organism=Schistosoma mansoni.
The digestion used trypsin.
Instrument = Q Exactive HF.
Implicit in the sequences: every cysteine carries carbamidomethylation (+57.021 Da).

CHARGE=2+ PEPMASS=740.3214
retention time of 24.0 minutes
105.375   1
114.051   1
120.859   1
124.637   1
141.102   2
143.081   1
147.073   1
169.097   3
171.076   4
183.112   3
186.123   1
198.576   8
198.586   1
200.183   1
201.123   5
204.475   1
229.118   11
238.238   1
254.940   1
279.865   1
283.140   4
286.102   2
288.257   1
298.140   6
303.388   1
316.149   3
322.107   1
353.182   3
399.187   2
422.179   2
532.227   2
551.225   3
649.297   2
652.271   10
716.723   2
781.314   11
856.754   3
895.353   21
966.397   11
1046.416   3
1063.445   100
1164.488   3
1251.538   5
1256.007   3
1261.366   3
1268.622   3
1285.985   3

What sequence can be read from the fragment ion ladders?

Since the precursor at m/z 740.3214 has charge 2+, its neutral mass is 1478.628 Da.

y series | from C-terminus | start H2O + H+ (19.018):
y ion 422.179: +403.161 = unidentified residues
y ion 551.225: +129.046 = E
y ion 652.271: +101.046 = T
y ion 781.314: +129.043 = E
y ion 895.353: +114.039 = N
y ion 966.397: +71.044 = A
y ion 1063.445: +97.048 = P
y ion 1164.488: +101.043 = T
y ion 1251.538: +87.050 = S
Delta (MH+ - last y): 228.10 = maybe D + L/I, or E + V, or M + P, or N + N; order not shown

b-ion ladder, read starting at the N-terminus, from a single proton (1.007):
b2 229.118: +228.111 = maybe D + L/I, or E + V, or M + P; order not shown
b3 316.149: +87.031 = S

So far the sequence reads [gap 228.111]STPANETE[gap 403.161], with masses in place of the unread parts.

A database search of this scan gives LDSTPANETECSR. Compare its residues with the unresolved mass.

228.111: LD, 228.111 by calculation
403.161: C[Carbamidomethyl]SR, 403.164 by calculation
The peptide's calculated mass is 1478.631 Da.

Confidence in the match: firm, 99%
Fragment assignments: internal PA-CO at 141.102, internal PA at 169.097, a2 at 201.123, b2 at 229.118, internal PAN at 283.140, b3-H2O at 298.140, b3 at 316.149, b4-H2O at 399.187, y3 at 422.179, y9 2+ at 532.227, y4 at 551.225, y5 at 652.271, y6 at 781.314, y7 at 895.353, y8 at 966.397, y9-NH3 at 1046.416, y9 at 1063.445, y10 at 1164.488, y11 at 1251.538